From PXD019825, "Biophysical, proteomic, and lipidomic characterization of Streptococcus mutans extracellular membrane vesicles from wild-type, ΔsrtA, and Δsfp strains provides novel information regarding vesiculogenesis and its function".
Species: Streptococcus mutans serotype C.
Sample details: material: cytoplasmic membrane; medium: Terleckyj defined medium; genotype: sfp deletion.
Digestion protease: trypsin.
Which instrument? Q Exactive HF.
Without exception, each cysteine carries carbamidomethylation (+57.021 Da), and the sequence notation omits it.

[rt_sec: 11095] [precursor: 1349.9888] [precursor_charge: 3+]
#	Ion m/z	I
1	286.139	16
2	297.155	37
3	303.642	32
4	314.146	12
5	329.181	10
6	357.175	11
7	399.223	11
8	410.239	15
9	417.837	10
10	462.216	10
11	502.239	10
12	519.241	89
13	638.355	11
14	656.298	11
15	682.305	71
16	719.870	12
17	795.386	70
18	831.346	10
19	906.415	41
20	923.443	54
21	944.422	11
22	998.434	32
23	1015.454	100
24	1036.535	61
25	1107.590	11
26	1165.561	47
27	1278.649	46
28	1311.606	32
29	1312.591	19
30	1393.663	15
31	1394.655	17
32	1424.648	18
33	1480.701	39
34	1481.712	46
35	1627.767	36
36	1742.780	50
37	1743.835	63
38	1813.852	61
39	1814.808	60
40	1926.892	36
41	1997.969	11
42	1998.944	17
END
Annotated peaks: 462.216 y4, 519.241 y5 +G, 682.305 y6 +Y, 795.386 y7 +L, 923.443 y8 +Q, 1036.535 y9 +I, 1165.561 y10 +E, 1278.649 y11 +I, 1393.663 y12 +D, 1480.701 y13 +S, 1627.767 y14 +F, 1742.780 y15 +D, 1813.852 y16 +A, 1997.969 y18 +AL, 399.223 b4, 944.422 b10, 1015.454 b11 +A, 1311.606 b14 +PQA, 329.181 y3-18, 906.415 y8-17, 998.434 b11-17, 286.139 internal AVD, 297.155 internal APQ, 314.146 internal NQA, 357.175 internal AVDA, 410.239 internal PQAI, 1394.655 y12 isotope, 1481.712 y13 isotope
Sequence: IAVDAMGGDNAPQAIVEGVNQALADFSDIEIQLYGDEAK, probability 90%
Elemental formula: C175H275N45O63S
Theoretical neutral mass: 4046.9419 Da
Precursor error: +0.7 ppm
Share of listed intensity explained: 77%
Bond coverage: 18 of 38
Protein: Phosphate acyltransferase (plsX, Q8DWL9)
Position in protein: 4-42
Protein's organism: Streptococcus mutans
Measured neutral mass: 4046.945 Da